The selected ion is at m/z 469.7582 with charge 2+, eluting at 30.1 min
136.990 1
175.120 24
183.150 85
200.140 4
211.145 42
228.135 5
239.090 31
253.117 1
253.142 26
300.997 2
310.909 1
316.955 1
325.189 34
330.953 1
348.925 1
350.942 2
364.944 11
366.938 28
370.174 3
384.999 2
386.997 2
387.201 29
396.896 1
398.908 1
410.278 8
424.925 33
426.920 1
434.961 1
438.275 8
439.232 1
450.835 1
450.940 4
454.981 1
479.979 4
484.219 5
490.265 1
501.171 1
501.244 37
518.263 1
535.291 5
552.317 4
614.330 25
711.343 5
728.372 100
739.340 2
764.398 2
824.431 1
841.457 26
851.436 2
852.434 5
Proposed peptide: PLNINPDR (99%)
Molecular formula: C40H67N13O13; Monoisotopic mass: 937.4981 Da; Error: +4.0 ppm; Order not shown by the fragments: P6-D7
Ions assigned: 175.120 y(1); 183.150 a(2); 200.140 internal-LN-CO; 211.145 b(2); 228.135 internal-LN; 325.189 b(3); 370.174 y(3)-NH3; 387.201 y(3); 410.278 a(4); 438.275 b(4); 439.232 internal-NINP; 484.219 y(4)-NH3; 501.244 y(4); 535.291 b(5)-NH3; 552.317 b(5); 614.330 y(5); 711.343 y(6)-NH3; 728.372 y(6); 764.398 b(7); 824.431 y(7)-NH3; 841.457 y(7)

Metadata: Sample: Homo sapiens. Digestion enzyme: trypsin. Peptides were fragmented with HCD.